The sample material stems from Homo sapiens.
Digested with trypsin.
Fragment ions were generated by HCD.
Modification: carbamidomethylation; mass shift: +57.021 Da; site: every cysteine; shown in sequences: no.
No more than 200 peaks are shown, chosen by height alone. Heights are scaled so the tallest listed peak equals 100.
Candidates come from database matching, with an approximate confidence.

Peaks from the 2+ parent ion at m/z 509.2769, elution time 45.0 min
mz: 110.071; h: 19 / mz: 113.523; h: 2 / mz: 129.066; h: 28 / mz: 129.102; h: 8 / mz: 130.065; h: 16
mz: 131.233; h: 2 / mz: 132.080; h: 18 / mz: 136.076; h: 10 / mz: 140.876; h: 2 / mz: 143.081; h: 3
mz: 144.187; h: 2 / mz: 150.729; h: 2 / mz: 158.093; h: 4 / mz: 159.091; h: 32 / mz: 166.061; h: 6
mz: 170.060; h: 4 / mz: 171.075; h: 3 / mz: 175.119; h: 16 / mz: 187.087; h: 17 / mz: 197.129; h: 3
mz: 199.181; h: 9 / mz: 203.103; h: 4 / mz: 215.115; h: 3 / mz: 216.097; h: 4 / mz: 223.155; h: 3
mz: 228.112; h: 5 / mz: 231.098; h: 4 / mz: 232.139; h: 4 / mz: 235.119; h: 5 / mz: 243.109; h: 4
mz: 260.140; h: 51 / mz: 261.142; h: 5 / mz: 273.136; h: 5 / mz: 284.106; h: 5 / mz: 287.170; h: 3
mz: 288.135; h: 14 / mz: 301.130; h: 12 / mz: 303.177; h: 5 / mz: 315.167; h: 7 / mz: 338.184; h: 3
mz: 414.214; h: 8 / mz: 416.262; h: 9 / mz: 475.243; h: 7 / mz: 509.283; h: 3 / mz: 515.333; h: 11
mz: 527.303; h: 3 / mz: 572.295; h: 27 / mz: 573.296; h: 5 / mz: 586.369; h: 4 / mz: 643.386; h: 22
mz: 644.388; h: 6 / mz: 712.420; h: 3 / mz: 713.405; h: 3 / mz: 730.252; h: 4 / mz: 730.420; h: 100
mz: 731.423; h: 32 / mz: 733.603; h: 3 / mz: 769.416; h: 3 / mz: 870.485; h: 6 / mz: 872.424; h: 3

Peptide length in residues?
A total of 10 residues.

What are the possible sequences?
TWSGAVLAGR
Confidence: secure

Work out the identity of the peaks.
129.066 = int. GA, 158.093 = y1-NH3, 159.091 = imm(W), 175.119 = y1, 215.115 = y2-NH3, 216.097 = int. SGA, 232.139 = y2, 260.140 = a2, 261.142 = a2 13C, 288.135 = b2, 303.177 = y3, 315.167 = int. SGAV, 416.262 = y4, 515.333 = y5, 586.369 = y6, 643.386 = y7, 644.388 = y7 13C, 712.420 = y8-H2O, 713.405 = y8-NH3, 730.420 = y8, 731.423 = y8 13C

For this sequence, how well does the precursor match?
The mass error is -1.1 ppm, as the calculated m/z is 509.2774.

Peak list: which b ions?
b2.